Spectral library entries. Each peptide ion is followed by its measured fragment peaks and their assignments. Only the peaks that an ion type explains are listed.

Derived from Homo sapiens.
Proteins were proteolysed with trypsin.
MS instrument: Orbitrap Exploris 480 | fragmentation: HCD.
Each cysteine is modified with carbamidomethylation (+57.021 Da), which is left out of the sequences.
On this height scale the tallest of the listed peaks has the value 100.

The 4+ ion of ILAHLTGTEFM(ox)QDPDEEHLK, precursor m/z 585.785
120.081 (67) <immonium F>
129.102 (7) <y1-H2O>
130.086 (7) <y1-NH3>
147.113 (13) <y1>
199.180 (35) <a2>
227.176 (12) <b2>
260.197 (13) <y2>
322.187 (14) <LAH internal>
397.256 (9) <y3>
434.214 (55) <y7 2+>
435.272 (11) <b4>
468.761 (10) <b9 2+>
469.261 (10) <b9 2+ 13C>
608.232 (9) <PDEEH internal>
629.275 (10) <y10 2+>
629.776 (11) <y10 2+ 13C>
655.340 (12) <y5>
702.808 (12) <y11 2+>
706.424 (7) <b7>
721.312 (11) <PDEEHL internal>
743.016 (13) <y19 3+>
770.368 (12) <y6>
789.460 (11) <b8-H2O>
807.472 (8) <b8>
867.420 (100) <y7>
918.503 (8) <b9-H2O>
936.514 (27) <b9>
982.447 (19) <y8>
1093.485 (9) <y9-NH3>
1110.507 (10) <y9>
Certainty: confident